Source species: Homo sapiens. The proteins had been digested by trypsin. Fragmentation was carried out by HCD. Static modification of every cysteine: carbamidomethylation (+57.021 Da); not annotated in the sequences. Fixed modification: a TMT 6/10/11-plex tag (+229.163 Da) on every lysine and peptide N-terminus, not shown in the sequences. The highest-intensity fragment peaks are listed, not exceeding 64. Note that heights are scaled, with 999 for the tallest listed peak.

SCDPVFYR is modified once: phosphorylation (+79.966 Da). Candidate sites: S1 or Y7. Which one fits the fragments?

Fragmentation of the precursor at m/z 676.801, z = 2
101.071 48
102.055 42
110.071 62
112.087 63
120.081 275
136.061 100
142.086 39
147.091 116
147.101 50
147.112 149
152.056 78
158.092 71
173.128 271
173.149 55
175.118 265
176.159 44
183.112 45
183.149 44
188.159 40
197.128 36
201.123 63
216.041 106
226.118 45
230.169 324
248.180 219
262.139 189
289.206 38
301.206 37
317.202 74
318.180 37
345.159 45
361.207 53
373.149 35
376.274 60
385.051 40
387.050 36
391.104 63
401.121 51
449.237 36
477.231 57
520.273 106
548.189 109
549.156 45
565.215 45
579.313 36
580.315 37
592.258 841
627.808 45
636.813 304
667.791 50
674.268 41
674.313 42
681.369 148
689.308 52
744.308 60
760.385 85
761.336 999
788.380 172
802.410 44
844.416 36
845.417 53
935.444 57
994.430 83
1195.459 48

ion(s): b3 at 592.258, y5 at 761.336 and b5 at 788.380 | fits: Y7 | does not fit: S1. The peptide is SCDPVFY[+79.9663]R, with the modification on Y7.

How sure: very high, 99%
Ions assigned:
- 112.087: immonium R-NH3
- 120.081: immonium F
- 158.092: y1-NH3
- 175.118: y1
- 197.128: int PV
- 216.041: immonium Y(ph)
- 230.169: tag ion
- 289.206: a1
- 317.202: b1
- 391.104: int FY[+79.9663]
- 401.121: y2-NH3
- 449.237: a2
- 477.231: b2
- 548.189: y3-NH3
- 565.215: y3
- 592.258: b3
- 627.808: precursor-H3PO4++
- 667.791: precursor-H2O++
- 689.308: b4
- 744.308: y5-NH3
- 760.385: a5
- 761.336: y5
- 788.380: b5
- 935.444: b6